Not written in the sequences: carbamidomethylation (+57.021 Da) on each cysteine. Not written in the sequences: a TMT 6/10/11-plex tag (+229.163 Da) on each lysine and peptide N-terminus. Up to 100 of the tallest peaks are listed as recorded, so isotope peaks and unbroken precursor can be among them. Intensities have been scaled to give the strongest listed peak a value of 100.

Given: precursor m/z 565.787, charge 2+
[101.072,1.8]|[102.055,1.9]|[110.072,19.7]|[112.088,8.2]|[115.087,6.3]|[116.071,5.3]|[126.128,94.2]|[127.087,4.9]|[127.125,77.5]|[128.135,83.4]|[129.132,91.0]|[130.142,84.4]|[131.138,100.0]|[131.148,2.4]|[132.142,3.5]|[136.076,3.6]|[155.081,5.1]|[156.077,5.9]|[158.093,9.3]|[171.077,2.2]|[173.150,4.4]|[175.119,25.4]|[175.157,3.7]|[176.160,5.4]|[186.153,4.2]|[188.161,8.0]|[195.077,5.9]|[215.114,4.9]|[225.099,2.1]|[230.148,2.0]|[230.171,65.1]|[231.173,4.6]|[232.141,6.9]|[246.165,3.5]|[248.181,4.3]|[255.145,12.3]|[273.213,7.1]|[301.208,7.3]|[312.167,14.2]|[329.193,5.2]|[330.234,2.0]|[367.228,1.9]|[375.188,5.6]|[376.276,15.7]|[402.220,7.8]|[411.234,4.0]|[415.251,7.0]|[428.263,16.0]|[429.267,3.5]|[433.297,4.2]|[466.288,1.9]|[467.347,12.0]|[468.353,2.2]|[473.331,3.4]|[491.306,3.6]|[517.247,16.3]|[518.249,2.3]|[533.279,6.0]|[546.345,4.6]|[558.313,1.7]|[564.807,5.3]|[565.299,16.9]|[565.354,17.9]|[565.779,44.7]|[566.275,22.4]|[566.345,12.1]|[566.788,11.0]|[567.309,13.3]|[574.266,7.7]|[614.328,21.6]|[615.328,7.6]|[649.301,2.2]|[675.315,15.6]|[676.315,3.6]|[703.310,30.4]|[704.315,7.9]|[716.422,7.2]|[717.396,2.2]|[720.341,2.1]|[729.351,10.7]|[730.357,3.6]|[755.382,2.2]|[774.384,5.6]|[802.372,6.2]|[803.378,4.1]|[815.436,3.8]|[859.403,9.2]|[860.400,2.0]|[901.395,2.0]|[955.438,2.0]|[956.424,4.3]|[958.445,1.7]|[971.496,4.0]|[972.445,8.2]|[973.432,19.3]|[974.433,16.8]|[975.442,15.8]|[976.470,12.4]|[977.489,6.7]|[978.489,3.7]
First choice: GDDGEVGPR - secure
Molecular formula: C43[13C]4H76N13[15N]O18; Protein: Collagen alpha-1(V) chain (COL5A1, P20908); Species: Homo sapiens; Stretches of unproven order: G1-D2
Peaks accounted for:
131.138 reporter ion
126.128 reporter ion
129.132 reporter ion
130.142 reporter ion
128.135 reporter ion
127.125 reporter ion
230.171 cleaved tag
703.310 b5+
175.119 y1+
614.328 y6+
517.247 b3+
428.263 y4+
675.315 a5+
312.167 y3-NH3+
255.145 y2-NH3+
729.351 y7+
158.093 y1-NH3+
859.403 b7+
112.088 Imm-R-NH3
704.315 b5+ iso1
402.220 b2+
574.266 b4+
615.328 y6+ iso1
802.372 b6+
774.384 a6+
329.193 y3+
231.173 cleaved tag iso1
803.378 b6+ iso1
411.234 y4-NH3+
730.357 y7+ iso1
676.315 a5+ iso1
429.267 y4+ iso1
132.142 reporter ion iso1
131.148 reporter ion
518.249 b3+ iso1
860.400 b7+ iso1
102.055 Imm-E

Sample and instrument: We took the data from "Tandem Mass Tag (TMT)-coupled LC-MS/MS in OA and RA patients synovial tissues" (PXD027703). Sample species: Homo sapiens. Sample details: run type: fraction series; material: synovial tissue; mixed groups: rheumatoid arthritis pools and osteoarthritis pools; extract: high pH reversed-phase peptide fraction. Proteolysis: trypsin. Fragmentation: HCD; instrument: Q Exactive.